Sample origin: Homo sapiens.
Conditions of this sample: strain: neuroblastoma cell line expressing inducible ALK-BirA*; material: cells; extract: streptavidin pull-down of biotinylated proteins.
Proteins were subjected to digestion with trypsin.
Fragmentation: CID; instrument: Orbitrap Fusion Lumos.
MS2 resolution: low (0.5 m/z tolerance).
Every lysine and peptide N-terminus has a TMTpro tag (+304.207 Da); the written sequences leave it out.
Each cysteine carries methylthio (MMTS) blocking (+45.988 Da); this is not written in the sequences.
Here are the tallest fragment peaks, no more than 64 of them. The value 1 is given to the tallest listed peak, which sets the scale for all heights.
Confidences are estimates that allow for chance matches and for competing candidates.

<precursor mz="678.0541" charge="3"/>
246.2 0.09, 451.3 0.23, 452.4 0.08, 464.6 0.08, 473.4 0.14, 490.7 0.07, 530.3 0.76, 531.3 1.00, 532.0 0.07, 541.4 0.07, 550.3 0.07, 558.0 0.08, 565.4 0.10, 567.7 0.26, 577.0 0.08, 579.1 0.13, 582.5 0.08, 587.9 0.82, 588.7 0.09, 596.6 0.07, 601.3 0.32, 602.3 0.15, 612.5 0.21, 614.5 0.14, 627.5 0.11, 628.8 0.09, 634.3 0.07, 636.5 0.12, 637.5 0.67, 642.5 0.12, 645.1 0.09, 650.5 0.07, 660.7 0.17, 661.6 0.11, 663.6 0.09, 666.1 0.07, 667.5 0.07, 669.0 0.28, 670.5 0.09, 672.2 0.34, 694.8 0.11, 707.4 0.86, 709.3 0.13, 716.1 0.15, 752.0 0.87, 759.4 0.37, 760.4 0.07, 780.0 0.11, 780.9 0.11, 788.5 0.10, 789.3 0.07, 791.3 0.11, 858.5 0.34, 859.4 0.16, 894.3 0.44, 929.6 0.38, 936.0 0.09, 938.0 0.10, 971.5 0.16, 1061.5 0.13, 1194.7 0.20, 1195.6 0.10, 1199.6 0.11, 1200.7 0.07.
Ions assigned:
246.2  y_2
530.3  y_5
601.3  y_6
759.4  y_8
971.5  y_10
1061.5  b_8
531.3  b_8++
587.9  b_9++
637.5  b_10++
752.0  b_13++
894.3  b_16++
929.6  b_17++
707.4  b_12-H2O++
579.1  y_12++ or b_9-H2O++
858.5  y_9 or b_6-H2O
602.3  y_6 iso1
760.4  y_8 iso1
Peptide matches: {"VASVSQNAIVSAAGNIAR": "99%"}
Monoisotopic mass: 2031.1397 Da
Mass error: +0.4 ppm
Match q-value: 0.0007